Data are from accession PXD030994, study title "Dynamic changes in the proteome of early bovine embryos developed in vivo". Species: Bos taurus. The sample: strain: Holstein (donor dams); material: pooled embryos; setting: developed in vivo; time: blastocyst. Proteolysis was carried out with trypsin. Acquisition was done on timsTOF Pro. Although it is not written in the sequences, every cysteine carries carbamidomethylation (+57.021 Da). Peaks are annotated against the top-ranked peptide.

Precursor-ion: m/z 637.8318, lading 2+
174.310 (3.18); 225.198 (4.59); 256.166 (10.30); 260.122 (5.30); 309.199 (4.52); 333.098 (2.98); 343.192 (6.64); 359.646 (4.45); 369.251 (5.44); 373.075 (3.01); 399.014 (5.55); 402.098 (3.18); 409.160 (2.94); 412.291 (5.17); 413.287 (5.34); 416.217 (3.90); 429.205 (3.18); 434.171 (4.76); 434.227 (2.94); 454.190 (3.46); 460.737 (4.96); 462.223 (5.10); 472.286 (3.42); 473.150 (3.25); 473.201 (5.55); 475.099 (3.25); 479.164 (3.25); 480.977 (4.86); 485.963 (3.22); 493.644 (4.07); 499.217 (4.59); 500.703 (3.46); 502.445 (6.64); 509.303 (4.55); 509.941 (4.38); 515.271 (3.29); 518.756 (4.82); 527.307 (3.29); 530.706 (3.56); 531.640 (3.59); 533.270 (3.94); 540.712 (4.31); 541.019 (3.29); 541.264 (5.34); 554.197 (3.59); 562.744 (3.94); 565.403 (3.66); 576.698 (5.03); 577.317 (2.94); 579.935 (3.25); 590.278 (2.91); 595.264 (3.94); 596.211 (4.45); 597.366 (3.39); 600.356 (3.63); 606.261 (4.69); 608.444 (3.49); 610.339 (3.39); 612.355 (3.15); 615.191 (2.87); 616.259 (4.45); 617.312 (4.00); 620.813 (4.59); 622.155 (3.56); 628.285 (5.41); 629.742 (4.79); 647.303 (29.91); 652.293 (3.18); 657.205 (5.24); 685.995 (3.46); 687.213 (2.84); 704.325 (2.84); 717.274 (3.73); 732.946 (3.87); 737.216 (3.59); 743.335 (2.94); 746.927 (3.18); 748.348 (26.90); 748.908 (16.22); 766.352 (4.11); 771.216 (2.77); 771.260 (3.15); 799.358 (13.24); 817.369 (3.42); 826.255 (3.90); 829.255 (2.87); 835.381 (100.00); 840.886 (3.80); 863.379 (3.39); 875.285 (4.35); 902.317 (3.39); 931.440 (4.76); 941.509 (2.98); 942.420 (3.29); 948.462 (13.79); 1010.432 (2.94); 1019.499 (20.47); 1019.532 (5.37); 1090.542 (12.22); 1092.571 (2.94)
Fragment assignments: 256.166 is b3+ | 343.192 is int. AALS | 462.223 is y4+ | 509.303 is b6-H2O+ | 527.307 is b6+ | 590.278 is y5+ | 647.303 is y6+ | 748.348 is y7+ | 817.369 is y8-H2O+ | 835.381 is y8+ | 931.440 is y9-NH3+ | 948.462 is y9+ | 1019.499 is y10+ | 1090.542 is y11+
Peptide call: LAAALSTGQESAR
Estimated confidence: 99%
Chemical formula: C52H91N17O20
Calculated monoisotopic mass: 1273.6626 Da
Error: -10.6 ppm
Explained intensity: 41%
Bond coverage: 8 of 12
From protein: Adenylyltransferase and sulfurtransferase MOCS3 (MOCS3, A1A4L8)